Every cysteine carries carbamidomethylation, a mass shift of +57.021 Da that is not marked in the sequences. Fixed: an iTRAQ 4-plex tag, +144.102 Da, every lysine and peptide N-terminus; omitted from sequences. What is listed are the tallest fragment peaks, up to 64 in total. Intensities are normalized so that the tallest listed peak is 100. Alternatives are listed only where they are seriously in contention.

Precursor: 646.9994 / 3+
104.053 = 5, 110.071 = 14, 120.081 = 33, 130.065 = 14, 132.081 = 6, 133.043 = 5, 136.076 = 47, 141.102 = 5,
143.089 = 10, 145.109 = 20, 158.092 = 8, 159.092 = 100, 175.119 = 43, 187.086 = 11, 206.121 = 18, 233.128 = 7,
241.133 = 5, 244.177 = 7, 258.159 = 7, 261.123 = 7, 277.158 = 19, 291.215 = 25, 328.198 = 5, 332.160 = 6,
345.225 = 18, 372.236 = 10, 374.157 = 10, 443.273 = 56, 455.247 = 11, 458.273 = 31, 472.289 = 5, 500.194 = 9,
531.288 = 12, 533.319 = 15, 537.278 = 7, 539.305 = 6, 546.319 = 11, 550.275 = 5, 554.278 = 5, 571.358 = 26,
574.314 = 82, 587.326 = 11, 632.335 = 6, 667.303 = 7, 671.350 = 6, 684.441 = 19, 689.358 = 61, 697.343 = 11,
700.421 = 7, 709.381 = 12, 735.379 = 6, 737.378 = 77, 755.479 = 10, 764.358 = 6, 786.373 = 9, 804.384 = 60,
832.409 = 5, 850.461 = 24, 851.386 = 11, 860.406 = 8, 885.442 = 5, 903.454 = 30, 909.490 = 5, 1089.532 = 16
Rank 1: VQAMYIWVDGTGEGLR (0.99)
Modified residues: only the fixed ones
Calculated mass: 1937.9791 Da
Precursor error: -1.4 ppm
Intensity explained: 63%
Backbone bonds with an ion: 13 of 15
Taxon: Mus musculus
Neutral mass: 1937.976 Da
Order not fixed by the main ion series: G12-E13, G14-L15
Peak assignments: {"159.092": "imm. W", "574.314": "b4", "737.378": "b5", "689.358": "y7", "804.384": "y8", "443.273": "b3", "136.076": "imm. Y", "175.119": "y1", "903.454": "y9", "850.461": "b6", "145.109": "intact tag", "345.225": "y3", "1089.532": "y10", "709.381": "a5", "531.288": "y5", "546.319": "a4", "372.236": "b2", "786.373": "y8-H2O", "158.092": "y1-NH3", "244.177": "b1", "671.350": "y7-H2O", "632.335": "y6", "885.442": "y9-H2O", "328.198": "y3-NH3", "104.053": "imm. M"}

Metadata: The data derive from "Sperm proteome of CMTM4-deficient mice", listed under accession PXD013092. The sample was taken from Mus musculus. Recorded for this sample: material: sperm; itraq mix: Cmtm4 knockout and wild type. The proteins underwent trypsin digestion. Spectra were acquired on Q Exactive.